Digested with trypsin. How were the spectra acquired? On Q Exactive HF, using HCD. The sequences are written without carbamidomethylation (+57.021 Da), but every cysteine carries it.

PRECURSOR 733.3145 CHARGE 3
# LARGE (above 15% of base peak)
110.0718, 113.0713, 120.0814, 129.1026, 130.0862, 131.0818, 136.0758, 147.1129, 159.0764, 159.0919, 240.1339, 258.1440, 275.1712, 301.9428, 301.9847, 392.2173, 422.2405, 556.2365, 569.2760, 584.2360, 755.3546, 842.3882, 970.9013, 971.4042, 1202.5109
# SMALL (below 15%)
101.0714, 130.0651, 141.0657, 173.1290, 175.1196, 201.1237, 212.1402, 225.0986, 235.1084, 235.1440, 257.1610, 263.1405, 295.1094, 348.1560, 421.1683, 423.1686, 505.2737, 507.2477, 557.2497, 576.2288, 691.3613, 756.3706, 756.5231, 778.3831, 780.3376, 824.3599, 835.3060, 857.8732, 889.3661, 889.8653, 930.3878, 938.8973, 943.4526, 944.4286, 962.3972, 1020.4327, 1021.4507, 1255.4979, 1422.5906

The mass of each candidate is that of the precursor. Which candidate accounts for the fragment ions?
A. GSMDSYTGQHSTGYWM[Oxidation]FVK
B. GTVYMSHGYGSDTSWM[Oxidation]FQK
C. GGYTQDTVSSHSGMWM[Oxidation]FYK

The answer is B, GTVYMSHGYGSDTSWM[Oxidation]FQK.

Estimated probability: 0.99
Peak annotations:
- imm Q, 101.0714
- imm H, 110.0718
- imm F, 120.0814
- y1-H2O, 129.1026
- y1-NH3, 130.0862
- a2, 131.0818
- imm Y, 136.0758
- b2-H2O, 141.0657
- y1, 147.1129
- b2, 159.0764
- imm W, 159.0919
- internal TV-CO, 173.1290
- internal TV, 201.1237
- internal SH, 225.0986
- internal VY-CO, 235.1440
- b3-H2O, 240.1339
- y2-H2O, 257.1610
- b3, 258.1440
- internal VY, 263.1405
- y2, 275.1712
- internal YM, 295.1094
- y3, 422.2405
- internal M[Oxidation]FQ, 423.1686
- y4-CH4SO, 505.2737
- y4, 569.2760
- y5-CH4SO, 691.3613
- y5, 755.3546
- y6-CH4SO, 778.3831
- y13++, 780.3376
- y6, 842.3882
- y15++, 889.3661
- y15++ 13C, 889.8653
- y16-CH4SO++, 938.8973
- b17++, 962.3972
- y16++, 970.9013
- y16++ 13C, 971.4042
- y17++, 1020.4327
- y10, 1202.5109
- b12, 1255.4979
- y12, 1422.5906